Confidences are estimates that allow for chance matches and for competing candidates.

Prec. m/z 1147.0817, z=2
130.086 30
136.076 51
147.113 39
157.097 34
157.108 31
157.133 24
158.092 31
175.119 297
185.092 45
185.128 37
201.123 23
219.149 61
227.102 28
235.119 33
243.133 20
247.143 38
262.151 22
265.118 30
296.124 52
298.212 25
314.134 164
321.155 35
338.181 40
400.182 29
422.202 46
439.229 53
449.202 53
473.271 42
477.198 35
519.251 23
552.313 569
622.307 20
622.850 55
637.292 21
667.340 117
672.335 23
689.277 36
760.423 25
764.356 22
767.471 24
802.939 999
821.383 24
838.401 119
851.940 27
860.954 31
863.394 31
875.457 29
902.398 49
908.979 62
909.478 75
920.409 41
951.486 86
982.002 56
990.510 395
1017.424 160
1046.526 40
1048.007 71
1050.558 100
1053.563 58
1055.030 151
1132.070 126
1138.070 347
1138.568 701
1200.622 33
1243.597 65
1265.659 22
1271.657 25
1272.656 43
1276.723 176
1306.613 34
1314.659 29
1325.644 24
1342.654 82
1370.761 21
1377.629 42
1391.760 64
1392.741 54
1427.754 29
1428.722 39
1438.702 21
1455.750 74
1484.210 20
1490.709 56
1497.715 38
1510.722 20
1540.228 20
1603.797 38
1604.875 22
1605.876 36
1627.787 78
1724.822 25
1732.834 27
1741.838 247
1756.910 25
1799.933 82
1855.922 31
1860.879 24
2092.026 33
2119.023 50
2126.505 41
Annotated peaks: 136.076: Imm-Y | 157.097: a2 | 157.108: y1-H2O | 158.092: y1-NH3 | 175.119: y1 | 185.092: b2 | 227.102: internal-PE | 265.118: internal-TY | 296.124: b3-H2O | 314.134: b3 | 321.155: y2-NH3 | 338.181: y2 | 400.182: internal-IGND | 422.202: y3-NH3 | 439.229: y3 | 449.202: a4 | 477.198: b4 | 552.313: y4 | 667.340: y5 | 689.277: b6 | 764.356: y6-NH3 | 802.939: y14^2 | 821.383: y7-NH3 | 838.401: y7 | 851.940: y15-NH3^2 | 902.398: b8 | 908.979: y16^2 | 909.478: y16^2 iso1 | 951.486: y8 | 982.002: y17-NH3^2 | 990.510: y17^2 | 1017.424: b9 | 1046.526: y18-NH3^2 | 1050.558: y9 | 1055.030: y18^2 | 1138.070: precursor-H2O^2 | 1138.568: precursor-NH3^2 | 1243.597: b11 | 1276.723: y11 | 1314.659: a12 | 1325.644: b12-NH3 | 1342.654: b12 | 1391.760: y12 | 1427.754: a13 | 1455.750: b13 | 1604.875: y14 | 1605.876: y14 iso1 | 1724.822: b16-NH3 | 1741.838: b16 | 1799.933: y16-NH3 | 2092.026: y18-NH3 | 2119.023: b19
Call: SPEYPDGRDIIVIGNDITYR (confidence 99%)
Mods: none
Elemental formula: C101H157N27O34
Calculated monoisotopic mass: 2292.1386 Da
Precursor mass error: +4.5 ppm
Share of listed intensity explained: 78%
Backbone bonds with an ion: 14 of 19
Protein's organism: Mus musculus
Precursor neutral mass: 2292.149 Da

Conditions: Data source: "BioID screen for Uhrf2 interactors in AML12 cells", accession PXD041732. Taxonomy: Mus musculus. Recorded for this sample: strain: AML12; material: hepatocyte cell line cells; genotype: doxycycline-inducible Uhrf2-BioID; treatment: doxycycline + MG-132; dose: doxycycline 10 ug/ml, MG-132 5 uM; medium: DMEM, 10% FBS, 1% penicillin/streptomycin, 50 uM biotin; extract: streptavidin pull-down of biotinylated proteins. enzyme=trypsin. The mass spectrometer was Q Exactive HF.